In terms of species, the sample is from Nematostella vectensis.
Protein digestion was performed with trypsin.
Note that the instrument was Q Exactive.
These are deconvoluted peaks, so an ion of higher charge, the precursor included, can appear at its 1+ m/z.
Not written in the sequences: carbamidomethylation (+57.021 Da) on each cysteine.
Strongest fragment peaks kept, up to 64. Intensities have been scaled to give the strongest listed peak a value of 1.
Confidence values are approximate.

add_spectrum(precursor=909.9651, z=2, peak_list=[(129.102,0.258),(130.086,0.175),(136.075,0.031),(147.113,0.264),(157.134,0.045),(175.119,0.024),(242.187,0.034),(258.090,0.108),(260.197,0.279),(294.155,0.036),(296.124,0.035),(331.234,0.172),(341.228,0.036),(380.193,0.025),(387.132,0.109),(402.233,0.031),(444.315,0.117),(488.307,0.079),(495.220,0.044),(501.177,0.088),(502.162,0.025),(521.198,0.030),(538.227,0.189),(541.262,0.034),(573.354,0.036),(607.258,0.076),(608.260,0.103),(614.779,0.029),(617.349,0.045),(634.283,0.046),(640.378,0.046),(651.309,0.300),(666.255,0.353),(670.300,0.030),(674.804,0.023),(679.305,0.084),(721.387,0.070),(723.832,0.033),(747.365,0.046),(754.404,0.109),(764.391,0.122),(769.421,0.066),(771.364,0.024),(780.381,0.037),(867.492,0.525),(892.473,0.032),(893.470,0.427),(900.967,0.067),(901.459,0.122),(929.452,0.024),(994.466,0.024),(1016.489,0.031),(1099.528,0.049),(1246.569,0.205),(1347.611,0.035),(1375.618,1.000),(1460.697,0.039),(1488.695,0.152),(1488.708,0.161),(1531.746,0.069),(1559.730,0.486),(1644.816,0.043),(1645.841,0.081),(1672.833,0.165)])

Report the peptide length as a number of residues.
It has 16 residues.

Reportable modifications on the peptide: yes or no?
No, there is none to report.

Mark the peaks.
y1 147.113 | y2 260.197 | y3 331.234 | y4 444.315 | y5 573.354 | b3 341.228 | b6 640.378 | b7 769.421 | b8 929.452 | b9 1016.489 | b11 1246.569 | b12 1375.618 | b13 1488.695 | b14 1559.730 | b14²⁺ 780.381 | b15 1672.833 | y1-H2O 129.102 | y1-NH3 130.086 | y2-H2O 242.187 | y13-H2O 1460.697 | b10-H2O 1099.528 | b11-H2O²⁺ 614.779 | b12-H2O²⁺ 679.305 | b14-H2O²⁺ 771.364 | a2 157.134 | a14 1531.746 | prec-H2O²⁺ 900.967 | prec-NH3²⁺ 901.459

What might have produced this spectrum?
ALREGLECSTEEIAIK (prob. 99%)

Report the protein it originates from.
Eukaryotic translation initiation factor 2 subunit 1 (NEMVEDRAFT_v1g185797, A7S534), residues 208 to 223; the same sequence is also encoded elsewhere (other genes: 1).